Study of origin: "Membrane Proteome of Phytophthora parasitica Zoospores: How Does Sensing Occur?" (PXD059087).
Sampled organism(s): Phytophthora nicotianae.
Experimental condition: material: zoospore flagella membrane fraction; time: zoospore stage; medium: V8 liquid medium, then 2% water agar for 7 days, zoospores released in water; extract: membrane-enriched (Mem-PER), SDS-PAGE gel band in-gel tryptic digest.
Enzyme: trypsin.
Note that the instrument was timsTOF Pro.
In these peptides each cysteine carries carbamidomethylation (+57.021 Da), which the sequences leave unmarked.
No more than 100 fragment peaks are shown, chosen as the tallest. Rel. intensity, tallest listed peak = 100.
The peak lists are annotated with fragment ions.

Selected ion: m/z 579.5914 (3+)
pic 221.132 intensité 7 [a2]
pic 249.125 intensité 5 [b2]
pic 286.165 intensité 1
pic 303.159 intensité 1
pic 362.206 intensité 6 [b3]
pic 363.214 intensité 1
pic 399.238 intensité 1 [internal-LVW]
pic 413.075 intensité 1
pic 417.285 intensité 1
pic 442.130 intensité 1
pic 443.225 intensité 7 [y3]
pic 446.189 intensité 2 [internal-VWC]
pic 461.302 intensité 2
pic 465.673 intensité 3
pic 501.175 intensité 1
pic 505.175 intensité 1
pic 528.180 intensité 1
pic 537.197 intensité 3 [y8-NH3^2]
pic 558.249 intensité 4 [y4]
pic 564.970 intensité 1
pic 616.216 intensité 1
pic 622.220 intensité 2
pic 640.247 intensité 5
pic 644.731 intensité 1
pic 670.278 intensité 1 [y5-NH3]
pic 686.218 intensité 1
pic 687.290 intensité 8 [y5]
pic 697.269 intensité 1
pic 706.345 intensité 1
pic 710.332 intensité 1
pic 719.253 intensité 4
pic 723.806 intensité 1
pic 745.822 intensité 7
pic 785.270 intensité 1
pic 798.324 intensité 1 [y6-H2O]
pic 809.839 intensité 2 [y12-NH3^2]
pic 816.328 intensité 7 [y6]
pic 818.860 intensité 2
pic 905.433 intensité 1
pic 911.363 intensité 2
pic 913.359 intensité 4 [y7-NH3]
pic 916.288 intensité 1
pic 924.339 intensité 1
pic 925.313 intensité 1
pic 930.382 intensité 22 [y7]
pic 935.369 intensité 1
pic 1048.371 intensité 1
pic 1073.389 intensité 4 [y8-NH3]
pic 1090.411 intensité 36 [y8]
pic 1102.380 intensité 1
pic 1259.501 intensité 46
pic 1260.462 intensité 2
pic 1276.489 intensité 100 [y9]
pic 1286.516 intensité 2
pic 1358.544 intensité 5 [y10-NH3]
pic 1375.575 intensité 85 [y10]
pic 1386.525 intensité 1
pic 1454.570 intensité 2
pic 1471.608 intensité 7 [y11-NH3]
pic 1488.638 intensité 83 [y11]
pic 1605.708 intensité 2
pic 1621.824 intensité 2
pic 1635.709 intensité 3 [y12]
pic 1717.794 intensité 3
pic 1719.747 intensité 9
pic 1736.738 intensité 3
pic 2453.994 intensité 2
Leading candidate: TFLVWCNEEDHMR
Confidence in the match: 99%
PTMs: only the fixed ones; Formula: C75H109N21O23S2; Theoretical neutral mass: 1735.7447 Da; Mass error: +4.4 ppm; Explained intensity: 76%